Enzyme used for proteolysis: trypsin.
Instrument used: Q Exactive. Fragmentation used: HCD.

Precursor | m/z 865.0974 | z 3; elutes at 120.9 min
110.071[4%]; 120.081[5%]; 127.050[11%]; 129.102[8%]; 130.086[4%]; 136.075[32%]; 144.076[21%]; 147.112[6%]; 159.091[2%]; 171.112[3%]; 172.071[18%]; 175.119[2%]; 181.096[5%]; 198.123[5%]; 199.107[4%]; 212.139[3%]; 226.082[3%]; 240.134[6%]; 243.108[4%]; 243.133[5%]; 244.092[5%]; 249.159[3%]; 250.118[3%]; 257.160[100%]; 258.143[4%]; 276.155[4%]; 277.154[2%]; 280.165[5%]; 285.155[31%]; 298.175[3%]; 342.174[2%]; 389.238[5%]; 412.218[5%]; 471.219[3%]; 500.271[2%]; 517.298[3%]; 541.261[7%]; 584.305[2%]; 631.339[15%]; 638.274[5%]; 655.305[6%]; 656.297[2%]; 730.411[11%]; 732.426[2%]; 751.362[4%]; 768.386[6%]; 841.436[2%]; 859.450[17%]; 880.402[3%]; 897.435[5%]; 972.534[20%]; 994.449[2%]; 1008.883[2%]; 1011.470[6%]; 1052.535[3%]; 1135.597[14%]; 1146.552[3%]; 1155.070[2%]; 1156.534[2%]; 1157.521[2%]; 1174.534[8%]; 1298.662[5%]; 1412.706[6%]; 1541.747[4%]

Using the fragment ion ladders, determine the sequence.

Precursor neutral mass is 2592.270 Da (m/z 865.0974, charge state 3+).

y series read C-terminus first; origin at water plus a proton (19.018):
y1 147.112: +128.094 = K
y2 276.155: +129.043 = E
y3 389.238: +113.083 = L/I
y4 517.298: +128.060 = Q
y5 631.339: +114.041 = N
y6 730.411: +99.072 = V
y7 859.450: +129.039 = E
y8 972.534: +113.084 = L/I
y9 1135.597: +163.063 = Y
y10 1298.662: +163.065 = Y
y11 1412.706: +114.044 = N
y12 1541.747: +129.041 = E
Remainder from the last y ion to MH+: 1051.53 = residues not identified by this step

We read the b series from the N-terminus, starting from a proton (1.007):
b1 172.071: +171.064 = N with the terminal +57.02
b2 285.155: +113.084 = L/I
b? 1052.535: +767.380 = residues not identified by this step

Together the steps give (cam)-NL(767.380 Da)ENYYLEVNQLEK, with each open stretch written as its mass. L is written for L/I.

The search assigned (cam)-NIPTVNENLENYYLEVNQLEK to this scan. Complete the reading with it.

767.380 Da is PTVNENL, whose residues add up to 767.381.
Its calculated mass is 2592.271 Da, and the precursor gives 2592.270.

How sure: probable
Fragment matches: y1 147.112; y2 276.155; y3 389.238; y4 517.298; y5 631.339; y6 730.411; y7 859.450; y8 972.534; y9 1135.597; y10 1298.662; y11 1412.706; y12 1541.747; y19^2+ 1155.070; b1 172.071; b2 285.155; b9 1052.535; y1-H2O 129.102; y1-NH3 130.086; y2-H2O 258.143; y4-NH3 500.271; y7-H2O 841.436; y19-NH3^2+ 1146.552; a1 144.076; a2 257.160; internal PT-CO 171.112; internal PT-H2O 181.096; internal PT 199.107; internal NE-H2O 226.082; internal NQ 243.108; internal LE 243.133; internal NE 244.092; internal YL-CO 249.159; internal YL 277.154; internal PTV-H2O 280.165; internal PTV 298.175; internal VNQ 342.174; internal PTVN 412.218; internal NENL 471.219; internal PTVNE 541.261; internal PTVNEN 655.305; Y immonium 136.075